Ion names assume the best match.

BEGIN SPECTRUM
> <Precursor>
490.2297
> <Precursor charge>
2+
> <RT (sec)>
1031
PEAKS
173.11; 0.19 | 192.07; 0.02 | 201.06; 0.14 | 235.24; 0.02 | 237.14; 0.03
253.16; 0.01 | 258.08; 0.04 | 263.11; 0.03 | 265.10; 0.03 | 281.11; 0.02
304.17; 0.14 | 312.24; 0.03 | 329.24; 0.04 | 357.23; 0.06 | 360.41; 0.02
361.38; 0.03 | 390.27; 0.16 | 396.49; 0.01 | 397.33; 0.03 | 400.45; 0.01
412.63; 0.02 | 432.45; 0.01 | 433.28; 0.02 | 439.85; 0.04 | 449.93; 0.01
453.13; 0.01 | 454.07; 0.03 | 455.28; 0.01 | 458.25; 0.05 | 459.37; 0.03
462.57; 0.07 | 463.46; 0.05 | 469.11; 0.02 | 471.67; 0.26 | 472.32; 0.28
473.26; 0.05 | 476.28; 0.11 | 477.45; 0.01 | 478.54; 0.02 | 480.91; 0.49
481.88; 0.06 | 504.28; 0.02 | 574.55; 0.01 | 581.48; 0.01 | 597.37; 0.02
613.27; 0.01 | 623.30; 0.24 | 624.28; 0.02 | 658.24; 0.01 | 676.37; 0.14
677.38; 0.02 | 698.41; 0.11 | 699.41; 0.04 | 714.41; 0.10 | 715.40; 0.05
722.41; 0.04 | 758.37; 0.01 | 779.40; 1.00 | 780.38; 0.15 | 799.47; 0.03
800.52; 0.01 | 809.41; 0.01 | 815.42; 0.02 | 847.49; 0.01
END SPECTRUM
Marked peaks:
304.17 y2 +ER
476.28 y4 +GD
623.30 y5 +M(ox)
312.24 y5 2+
722.41 y6 +V
779.40 y7 +G
390.27 y7 2+
439.85 y8 2+ +V
201.06 b2 +TV
258.08 b3 +G
357.23 b4 +V
676.37 b7 +M(ox)GD
458.25 y4-H2O
173.11 a2
329.24 a4
480.91 precursor-H2O 2+
477.45 y4 13C
624.28 y5 13C
677.38 b7 13C
780.38 y7 13C
Hits:
  TVGVM(ox)GDER: very strong, 99%
Species: Clostridioides difficile
Observed mass: 978.445 Da

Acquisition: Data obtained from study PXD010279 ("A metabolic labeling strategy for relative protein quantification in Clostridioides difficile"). The sample under study is from Clostridioides difficile 630. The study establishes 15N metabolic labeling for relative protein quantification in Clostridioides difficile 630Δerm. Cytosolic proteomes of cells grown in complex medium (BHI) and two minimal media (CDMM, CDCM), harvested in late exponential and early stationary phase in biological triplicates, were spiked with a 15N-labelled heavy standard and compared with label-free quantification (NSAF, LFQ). Protease: trypsin. Precursors were fragmented using CID; instrument: LTQ Orbitrap Velos. Low-resolution MS/MS; allow 0.5 m/z on fragment masses.